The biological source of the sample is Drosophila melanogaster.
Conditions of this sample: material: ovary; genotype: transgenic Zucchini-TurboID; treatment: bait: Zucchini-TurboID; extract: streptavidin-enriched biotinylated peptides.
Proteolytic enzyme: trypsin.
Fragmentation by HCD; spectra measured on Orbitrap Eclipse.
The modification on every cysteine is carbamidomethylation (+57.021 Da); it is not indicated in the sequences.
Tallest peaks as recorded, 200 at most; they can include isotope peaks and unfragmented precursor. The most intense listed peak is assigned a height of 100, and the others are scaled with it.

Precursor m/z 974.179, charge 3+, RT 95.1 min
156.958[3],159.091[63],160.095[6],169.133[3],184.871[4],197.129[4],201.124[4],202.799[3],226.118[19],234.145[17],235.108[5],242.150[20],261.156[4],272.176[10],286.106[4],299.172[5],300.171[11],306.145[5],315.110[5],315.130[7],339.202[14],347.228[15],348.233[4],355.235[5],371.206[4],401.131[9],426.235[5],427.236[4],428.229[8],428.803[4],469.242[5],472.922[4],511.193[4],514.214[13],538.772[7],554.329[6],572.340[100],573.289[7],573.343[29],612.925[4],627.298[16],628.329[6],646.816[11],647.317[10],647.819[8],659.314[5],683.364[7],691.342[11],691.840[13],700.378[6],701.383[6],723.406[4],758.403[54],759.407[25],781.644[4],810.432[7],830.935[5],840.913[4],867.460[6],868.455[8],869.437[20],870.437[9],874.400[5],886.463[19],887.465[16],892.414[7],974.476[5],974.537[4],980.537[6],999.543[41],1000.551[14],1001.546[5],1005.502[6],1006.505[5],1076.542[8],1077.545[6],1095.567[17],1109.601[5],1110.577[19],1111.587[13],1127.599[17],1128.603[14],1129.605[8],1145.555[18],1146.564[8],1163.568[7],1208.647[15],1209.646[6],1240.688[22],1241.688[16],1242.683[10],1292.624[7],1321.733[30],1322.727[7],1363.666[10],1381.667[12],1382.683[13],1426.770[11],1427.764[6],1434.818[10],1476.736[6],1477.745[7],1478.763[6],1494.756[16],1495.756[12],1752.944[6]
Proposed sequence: FGSGSAGLGSALASFALWLQLQGEPQLSK
Confidence: 0.99
Modified residues: none; Elemental formula: C133H206N34O40; Explained intensity: 72%; Precursor neutral mass: 2919.515 Da; Order not fixed by the main ion series: F1-A11, F15-A16, G23-E24, P25-Q26, S28-K29
Peak annotations: 159.091 is immonium W; 160.095 is immonium W M+1; 201.124 is internal-LS; 226.118 is internal-PQ; 234.145 is y(2); 235.108 is internal-SF; 242.150 is internal-LQ; 272.176 is internal-LW-CO; 299.172 is internal-LQG; 300.171 is internal-LW; 306.145 is internal-ASF; 315.130 is internal-QGE; 339.202 is internal-PQL; 347.228 is y(3); 348.233 is y(3) M+1; 355.235 is internal-LQL; 371.206 is internal-ALW; 426.235 is internal-PQLS; 428.229 is internal-WLQ; 554.329 is y(5)-H2O; 572.340 is y(5); 573.343 is y(5) M+1; 659.314 is b(8)-H2O; 758.403 is y(7); 759.407 is y(7) M+1; 868.455 is y(8)-H2O; 869.437 is y(8)-NH3; 870.437 is y(8)-NH3 M+1; 874.400 is b(11)-H2O; 886.463 is y(8); 887.465 is y(8) M+1; 892.414 is b(11); 999.543 is y(9); 1000.551 is y(9) M+1; 1001.546 is y(9) M+2; 1005.502 is b(12); 1006.505 is b(12) M+1; 1076.542 is b(13); 1077.545 is b(13) M+1; 1109.601 is y(10)-H2O; 1110.577 is y(10)-NH3; 1111.587 is y(10)-NH3 M+1; 1127.599 is y(10); 1128.603 is y(10) M+1; 1129.605 is y(10) M+2; 1145.555 is b(14)-H2O; 1146.564 is b(14)-H2O M+1; 1163.568 is b(14); 1240.688 is y(11); 1241.688 is y(11) M+1; 1242.683 is y(11) M+2; 1292.624 is b(15)-H2O; 1363.666 is b(16)-H2O; 1381.667 is b(16); 1426.770 is y(12); 1427.764 is y(12) M+1; 1476.736 is b(17)-H2O; 1477.745 is b(17)-H2O M+1; 1494.756 is b(17); 1495.756 is b(17) M+1